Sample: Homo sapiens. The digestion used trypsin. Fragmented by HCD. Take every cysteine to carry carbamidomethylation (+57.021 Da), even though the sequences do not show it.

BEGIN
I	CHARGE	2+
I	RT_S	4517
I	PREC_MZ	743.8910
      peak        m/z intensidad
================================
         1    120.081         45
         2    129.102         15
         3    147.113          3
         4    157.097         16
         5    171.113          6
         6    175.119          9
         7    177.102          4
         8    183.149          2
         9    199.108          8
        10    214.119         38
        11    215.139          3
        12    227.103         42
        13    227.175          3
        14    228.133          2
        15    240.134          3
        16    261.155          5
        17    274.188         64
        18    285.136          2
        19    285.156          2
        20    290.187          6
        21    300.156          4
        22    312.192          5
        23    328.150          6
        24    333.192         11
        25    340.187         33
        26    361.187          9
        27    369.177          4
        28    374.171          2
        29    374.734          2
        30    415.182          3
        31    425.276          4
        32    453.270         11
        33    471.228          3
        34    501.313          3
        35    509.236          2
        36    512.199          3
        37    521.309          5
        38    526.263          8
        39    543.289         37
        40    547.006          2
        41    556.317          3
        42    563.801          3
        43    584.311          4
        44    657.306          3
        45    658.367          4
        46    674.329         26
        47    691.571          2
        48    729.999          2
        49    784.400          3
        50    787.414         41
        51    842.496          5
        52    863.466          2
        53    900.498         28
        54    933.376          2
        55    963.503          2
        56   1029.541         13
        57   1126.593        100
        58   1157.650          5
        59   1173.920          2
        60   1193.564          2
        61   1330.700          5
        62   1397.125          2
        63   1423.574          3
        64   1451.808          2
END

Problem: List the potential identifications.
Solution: (carb)-LGFPEIIMPGDVR (secure, 99%)

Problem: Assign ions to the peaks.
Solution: {"120.08": "Imm-F", "129.10": "a1", "157.10": "b1", "175.12": "y1", "199.11": "internal-PE-CO", "214.12": "b2", "227.10": "internal-PE", "227.18": "internal-II", "274.19": "y2", "333.19": "a3", "340.19": "internal-PEI", "361.19": "b3", "369.18": "internal-PGDV", "374.17": "internal-FPE", "453.27": "internal-PEII", "526.26": "y5-NH3", "543.29": "y5", "563.80": "y10²⁺", "584.31": "internal-PEIIM", "657.31": "y6-NH3", "674.33": "y6", "787.41": "y7", "900.50": "y8", "1029.54": "y9", "1126.59": "y10"}

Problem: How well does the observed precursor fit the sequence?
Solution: The error is +1.7 ppm relative to the theoretical m/z of 743.8898.

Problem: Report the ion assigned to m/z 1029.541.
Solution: Ion: y9. m/z: 1029.541. Corresponds to the last 9 residues (EIIMPGDVR), charge 1+.

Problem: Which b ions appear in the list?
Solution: b1, b2 and b3.